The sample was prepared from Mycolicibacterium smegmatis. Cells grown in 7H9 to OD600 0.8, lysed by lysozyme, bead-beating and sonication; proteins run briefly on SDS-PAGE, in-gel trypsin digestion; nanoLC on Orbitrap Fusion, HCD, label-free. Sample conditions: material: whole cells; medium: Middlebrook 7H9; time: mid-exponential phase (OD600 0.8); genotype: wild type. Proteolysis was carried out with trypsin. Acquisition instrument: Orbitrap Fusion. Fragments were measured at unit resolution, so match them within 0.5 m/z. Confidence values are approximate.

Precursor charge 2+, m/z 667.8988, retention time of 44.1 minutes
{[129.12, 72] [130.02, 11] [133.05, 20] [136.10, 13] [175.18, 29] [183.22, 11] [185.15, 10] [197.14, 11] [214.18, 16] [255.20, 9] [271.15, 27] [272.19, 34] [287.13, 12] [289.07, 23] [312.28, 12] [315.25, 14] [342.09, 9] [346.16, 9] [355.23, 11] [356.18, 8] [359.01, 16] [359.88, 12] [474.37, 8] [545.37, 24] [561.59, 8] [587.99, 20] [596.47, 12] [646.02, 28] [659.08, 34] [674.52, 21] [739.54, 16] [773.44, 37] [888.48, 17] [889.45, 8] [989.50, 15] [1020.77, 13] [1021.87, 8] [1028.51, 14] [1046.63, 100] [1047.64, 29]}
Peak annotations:
175.18	y1 +R
272.19	y2 +P
739.54	y7
1020.77	y10 +PAL
561.59	y11++ +T
214.18	b2 +GR
315.25	b3 +T
596.47	b6 +PAL
255.20	y2-NH3
312.28	y3-NH3
197.14	b2-NH3
1046.63	b11-NH3
287.13	a3
659.08	precursor-H2O++
1021.87	y10 13C
1047.64	b11-NH3 13C
Best candidate: GRTPALPTVLGPR
Posterior probability: 0.90
Chemical formula: C59H103N19O16; Theoretical neutral mass: 1333.7830 Da; Intensity explained: 44%; Bonds covered: 5 of 12; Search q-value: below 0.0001; Protein's organism: Mycolicibacterium smegmatis; Measured neutral mass: 1333.783 Da; Residues whose order the peaks leave open: G1-R2, P4-L6, P7-G11